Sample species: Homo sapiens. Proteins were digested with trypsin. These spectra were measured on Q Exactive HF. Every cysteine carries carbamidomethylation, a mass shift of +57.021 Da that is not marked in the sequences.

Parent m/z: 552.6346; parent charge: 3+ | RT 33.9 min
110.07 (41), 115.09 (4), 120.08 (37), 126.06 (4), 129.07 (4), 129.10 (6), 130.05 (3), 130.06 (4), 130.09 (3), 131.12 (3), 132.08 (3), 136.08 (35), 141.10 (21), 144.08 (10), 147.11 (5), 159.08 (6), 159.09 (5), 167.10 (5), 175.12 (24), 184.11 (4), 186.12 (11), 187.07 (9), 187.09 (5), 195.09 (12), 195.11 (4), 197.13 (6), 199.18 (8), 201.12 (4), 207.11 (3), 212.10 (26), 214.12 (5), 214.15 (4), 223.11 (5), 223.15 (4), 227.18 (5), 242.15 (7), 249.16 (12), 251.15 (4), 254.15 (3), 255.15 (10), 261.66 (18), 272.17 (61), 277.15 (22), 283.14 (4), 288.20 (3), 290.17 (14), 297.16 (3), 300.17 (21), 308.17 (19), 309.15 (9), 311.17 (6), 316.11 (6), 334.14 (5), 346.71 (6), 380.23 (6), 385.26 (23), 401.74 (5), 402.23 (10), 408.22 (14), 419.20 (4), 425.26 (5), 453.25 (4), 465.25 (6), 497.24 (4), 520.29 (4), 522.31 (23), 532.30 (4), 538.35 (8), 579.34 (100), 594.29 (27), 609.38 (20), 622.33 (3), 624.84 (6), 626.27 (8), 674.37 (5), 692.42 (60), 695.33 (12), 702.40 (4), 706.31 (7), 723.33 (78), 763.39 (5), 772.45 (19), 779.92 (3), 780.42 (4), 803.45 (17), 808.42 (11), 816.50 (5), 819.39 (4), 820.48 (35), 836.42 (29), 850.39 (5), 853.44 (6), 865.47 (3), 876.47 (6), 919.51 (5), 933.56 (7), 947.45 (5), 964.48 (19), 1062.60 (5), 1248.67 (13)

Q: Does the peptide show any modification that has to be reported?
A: None to report.

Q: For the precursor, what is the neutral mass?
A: 1654.882 Da = 3 × (m/z − 1.00728).

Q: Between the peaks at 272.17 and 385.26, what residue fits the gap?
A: The gap equals 113.09 and corresponds to leucine or isoleucine (L/I), which has a residue mass of 113.08.

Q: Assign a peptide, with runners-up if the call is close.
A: PPNVGEEIQIGHIPR
Est. probability: 0.99
Also possible: -

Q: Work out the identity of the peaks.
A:
Imm-H	110.07
y1	175.12
int. PN-CO	184.11
int. NV-CO	186.12
int. GH	195.09
b2	195.11
int. PN	212.10
int. NV	214.12
int. IQ-CO	214.15
int. HI-CO	223.15
int. IQ	242.15
int. HI	251.15
y2-NH3	255.15
y4²⁺	261.66
y2	272.17
y5²⁺	290.17
int. IGH	308.17
b3	309.15
int. PNV	311.17
int. GEE	316.11
y6²⁺	346.71
a4	380.23
y3	385.26
y7-NH3²⁺	402.23
b4	408.22
b5	465.25
int. PNVGE	497.24
y4	522.31
y5	579.34
b6	594.29
y11²⁺	624.84
y12²⁺	674.37
y6	692.42
a7	695.33
b7-NH3	706.31
b7	723.33
y14²⁺	779.92
y14²⁺ M+1	780.42
y7-NH3	803.45
a8	808.42
b8-NH3	819.39
y7	820.48
b8	836.42
y8	933.56
b9-NH3	947.45
b9	964.48
y9	1062.60
y11	1248.67

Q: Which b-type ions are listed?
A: b2, b3, b4, b5, b6, b7, b8 and b9.